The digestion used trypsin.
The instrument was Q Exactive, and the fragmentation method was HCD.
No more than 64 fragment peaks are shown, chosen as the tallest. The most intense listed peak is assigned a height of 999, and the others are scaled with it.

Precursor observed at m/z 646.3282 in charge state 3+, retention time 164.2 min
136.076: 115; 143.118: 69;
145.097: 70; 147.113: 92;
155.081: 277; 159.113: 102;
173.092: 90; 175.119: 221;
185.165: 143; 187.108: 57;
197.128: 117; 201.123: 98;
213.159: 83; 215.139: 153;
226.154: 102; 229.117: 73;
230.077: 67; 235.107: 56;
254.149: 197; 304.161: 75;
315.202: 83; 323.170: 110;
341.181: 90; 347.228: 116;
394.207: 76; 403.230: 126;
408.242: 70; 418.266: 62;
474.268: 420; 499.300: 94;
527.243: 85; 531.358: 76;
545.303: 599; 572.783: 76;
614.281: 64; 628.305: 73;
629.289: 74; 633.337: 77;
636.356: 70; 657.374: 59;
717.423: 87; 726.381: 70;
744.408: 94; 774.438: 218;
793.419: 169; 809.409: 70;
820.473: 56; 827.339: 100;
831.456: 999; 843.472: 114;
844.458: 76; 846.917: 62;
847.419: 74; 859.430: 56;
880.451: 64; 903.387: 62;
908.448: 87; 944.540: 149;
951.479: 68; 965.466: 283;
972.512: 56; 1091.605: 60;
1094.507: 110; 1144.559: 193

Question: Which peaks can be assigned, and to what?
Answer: y1 = 175.119, y2 = 304.161, y3 = 403.230, y4 = 474.268, y5 = 545.303, y7 = 793.419, y8 = 908.448, y9 = 965.466, y10 = 1094.507, b7 = 657.374, b8 = 744.408, b9 = 843.472, b10 = 972.512, b12 = 1144.559, b12²⁺ = 572.783

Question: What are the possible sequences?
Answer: IKGPFGGSVEGDFTAAVER
Estimated confidence: almost certain, 99%

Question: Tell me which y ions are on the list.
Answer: y1, y2, y3, y4, y5, y7, y8, y9 and y10.